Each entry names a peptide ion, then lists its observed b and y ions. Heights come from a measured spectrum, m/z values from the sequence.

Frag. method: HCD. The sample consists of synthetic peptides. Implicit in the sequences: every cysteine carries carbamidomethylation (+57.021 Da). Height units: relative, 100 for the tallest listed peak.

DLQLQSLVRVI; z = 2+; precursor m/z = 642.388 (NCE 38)
132.102 3 y1
229.118 73 b2
231.170 7 y2
357.177 74 b3
387.271 49 y3
470.261 12 b4
486.340 37 y4
598.320 1 b5
599.424 24 y5
685.352 1 b6
686.456 91 y6
814.515 100 y7
927.599 78 y8
1053.605 4 b9
1055.657 18 y9

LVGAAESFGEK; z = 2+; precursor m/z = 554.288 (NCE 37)
147.113 17 y1
213.160 28 b2
270.181 16 b3
276.155 4 y2
333.177 32 y3
480.245 25 y4
567.277 37 y5
696.320 14 y6
767.357 25 y7
838.394 9 y8
895.416 100 y9
994.484 10 y10

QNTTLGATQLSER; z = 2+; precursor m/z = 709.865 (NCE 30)
175.119 5 y1
243.109 12 b2
304.162 2 y2
344.156 5 b3
367.196 1 y6(2+)
391.194 9 y3
445.204 3 b4
487.767 1 y9(2+)
504.278 6 y4
538.291 1 y10(2+)
558.288 2 b5
615.310 2 b6
632.336 7 y5
686.347 1 b7
733.384 21 y6
787.394 1 b8
804.421 15 y7
861.442 100 y8
974.527 33 y9
1075.574 22 y10
1115.569 1 b11
1176.622 19 y11
1290.665 3 y12

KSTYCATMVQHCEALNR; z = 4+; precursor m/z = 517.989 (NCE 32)
175.119 31 y1
216.134 4 b2
289.162 20 y2
317.182 5 b3
320.642 13 b5(2+)
381.682 5 y6(2+)
402.246 25 y3
406.684 13 b7(2+)
450.211 83 y7(2+)
473.283 40 y4
480.245 59 b4
514.241 24 y8(2+)
563.775 86 y9(2+)
602.326 41 y5
629.295 100 y10(2+)
640.276 37 b5
679.819 77 y11(2+)
711.313 48 b6
715.337 37 y12(2+)
762.356 90 y6
795.353 7 y13(2+)
812.361 18 b7
899.415 72 y7
1027.474 22 y8
1126.542 8 y9

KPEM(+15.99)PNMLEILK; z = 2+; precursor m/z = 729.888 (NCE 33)
147.113 93 y1
226.155 46 b2
260.197 100 y2
355.198 20 b3
357.168 5 b6(2+)
373.281 33 y3
422.688 16 b7(2+)
479.230 12 b8(2+)
502.233 20 b4
502.324 17 y4
543.752 34 b9(2+)
552.793 6 y9(2+)
600.294 9 b10(2+)
615.408 10 y5
617.315 3 y10(2+)
656.836 5 b11(2+)
665.841 60 y11(2+)
713.329 8 b6
844.369 20 b7
860.491 5 y7
957.544 73 y8
1086.496 92 b9
1104.579 21 y9
1199.580 51 b10
1233.622 17 y10
1312.664 19 b11
1330.675 21 y11

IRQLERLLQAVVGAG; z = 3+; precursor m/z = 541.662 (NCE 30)
147.076 9 y2
204.098 8 y3
256.171 1 b4(2+)
303.166 4 y4
511.827 1 b8(2+)
575.856 8 b9(2+)
611.375 43 b10(2+)
640.378 1 b5
660.909 78 b11(2+)
710.443 41 b12(2+)
738.954 100 b13(2+)
774.473 6 b14(2+)

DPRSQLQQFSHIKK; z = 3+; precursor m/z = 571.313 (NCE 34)
147.113 100 y1
213.087 3 b2
263.179 12 y4(2+)
275.208 57 y2
292.643 31 b5(2+)
306.695 11 y5(2+)
349.185 27 b6(2+)
369.188 5 b3
380.229 20 y6(2+)
388.292 30 y3
413.214 18 b7(2+)
444.259 7 y7(2+)
456.220 6 b4
477.244 7 b8(2+)
508.288 4 y8(2+)
525.351 29 y4
564.830 4 y9(2+)
584.279 73 b5
612.383 78 y5
662.823 6 b11(2+)
672.375 2 y11(2+)
697.363 38 b6
719.365 2 b12(2+)
750.426 3 y12(2+)
759.451 74 y6
825.421 14 b7
887.510 48 y7
953.480 5 b8
1015.568 10 y8
1187.580 2 b10

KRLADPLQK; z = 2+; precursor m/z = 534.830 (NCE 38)
147.113 42 y1
275.171 11 y2
285.203 5 b2
292.679 6 b5(2+)
341.206 8 b6(2+)
397.748 6 b7(2+)
469.325 6 b4
485.308 23 y4
584.352 100 b5
681.404 10 b6
794.488 24 b7
922.547 4 b8
940.557 4 y8

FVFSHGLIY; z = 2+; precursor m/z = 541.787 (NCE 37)
182.081 100 y1
247.144 33 b2
295.165 19 y2
309.655 3 b5(2+)
338.166 7 b6(2+)
602.330 17 y5
618.303 9 b5
675.325 69 b6
689.362 12 y6
788.409 53 b7
836.430 12 y7
901.493 9 b8
935.499 3 y8

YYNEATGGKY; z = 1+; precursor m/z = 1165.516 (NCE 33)
310.176 27 y2
327.134 26 b2
367.198 23 y3
424.219 54 y4
441.177 43 b3
525.267 100 y5
570.219 32 b4
596.304 61 y6
641.257 22 b5
725.346 27 y7
742.304 14 b6
799.326 11 b7
839.389 43 y8
856.347 7 b8
984.442 15 b9
1002.453 24 y9

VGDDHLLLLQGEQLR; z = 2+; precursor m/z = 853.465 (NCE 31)
175.119 29 y1
416.262 9 y3
524.210 34 b5
602.326 14 y5
637.294 45 b6
730.384 24 y6
750.378 34 b7
803.931 8 y14(2+)
843.468 55 y7
863.462 26 b8
956.552 74 y8
1069.636 100 y9
1182.720 48 y10

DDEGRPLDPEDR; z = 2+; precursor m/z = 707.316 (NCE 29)
175.119 17 y1
231.061 2 b2
290.146 18 y2
360.104 1 b3
421.206 1 y7(2+)
498.225 2 b9(2+)
516.241 100 y4
527.767 10 y9(2+)
573.226 8 b5
592.289 27 y10(2+)
631.268 2 y5
649.802 15 y11(2+)
783.363 6 b7
841.405 12 y7
898.390 76 b8
1124.485 7 b10
1239.512 6 b11